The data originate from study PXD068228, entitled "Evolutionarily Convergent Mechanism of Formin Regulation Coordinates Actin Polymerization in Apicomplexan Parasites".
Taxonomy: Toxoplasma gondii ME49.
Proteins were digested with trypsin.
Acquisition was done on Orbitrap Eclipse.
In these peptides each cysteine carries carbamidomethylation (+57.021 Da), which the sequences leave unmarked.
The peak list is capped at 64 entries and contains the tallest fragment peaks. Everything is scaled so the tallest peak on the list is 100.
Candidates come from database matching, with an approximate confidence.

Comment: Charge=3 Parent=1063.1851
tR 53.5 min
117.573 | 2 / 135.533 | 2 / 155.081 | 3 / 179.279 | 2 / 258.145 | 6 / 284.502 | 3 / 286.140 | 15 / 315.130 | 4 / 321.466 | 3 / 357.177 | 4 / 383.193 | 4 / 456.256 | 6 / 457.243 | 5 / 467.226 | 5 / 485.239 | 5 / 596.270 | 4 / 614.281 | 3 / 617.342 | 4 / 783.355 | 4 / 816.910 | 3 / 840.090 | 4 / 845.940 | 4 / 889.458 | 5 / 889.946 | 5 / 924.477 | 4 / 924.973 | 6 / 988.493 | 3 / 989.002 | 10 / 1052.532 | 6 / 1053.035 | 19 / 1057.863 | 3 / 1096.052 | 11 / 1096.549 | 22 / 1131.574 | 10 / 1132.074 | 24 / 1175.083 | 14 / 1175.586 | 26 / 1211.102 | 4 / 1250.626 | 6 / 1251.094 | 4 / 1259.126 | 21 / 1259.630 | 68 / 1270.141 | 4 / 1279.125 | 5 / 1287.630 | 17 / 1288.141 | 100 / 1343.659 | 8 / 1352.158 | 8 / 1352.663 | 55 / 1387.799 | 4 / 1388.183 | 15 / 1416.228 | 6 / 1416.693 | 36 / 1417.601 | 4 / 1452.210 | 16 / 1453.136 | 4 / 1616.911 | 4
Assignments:
y4 456.256
y12(2+) 617.342
y17(2+) 816.910
y20(2+) 924.477
y22(2+) 988.493
y24(2+) 1052.532
y25(2+) 1096.052
y26(2+) 1131.574
y27(2+) 1175.083
y29(2+) 1259.126
y30(2+) 1287.630
y31(2+) 1352.158
b3 286.140
b4 357.177
b6 485.239
b7 614.281
y29-NH3(2+) 1250.626
y30-NH3(2+) 1279.125
y31-NH3(2+) 1343.659
b6-H2O 467.226
b7-H2O 596.270
a3 258.145
a6 457.243
int. GAEG 315.130
y20(2+)+i 924.973
y25(2+)+i 1096.549
y26(2+)+i 1132.074
y27(2+)+i 1175.586
Proposed peptide: DGLAGAEGPASASGAGAASGPSSAGPPVSSGPRPPSR
Estimated probability: 90%
Also possible: n/a
Modifications: none; Calculated monoisotopic mass: 3186.5290 Da; Matched intensity: 39%; Cleavages seen: 14 of 36; Stretches of unproven order: D1-L3, G5-A6, P9-A10, G14-A15, G16-A17, A18-G20, P21-G25, P26-R33, P34-R37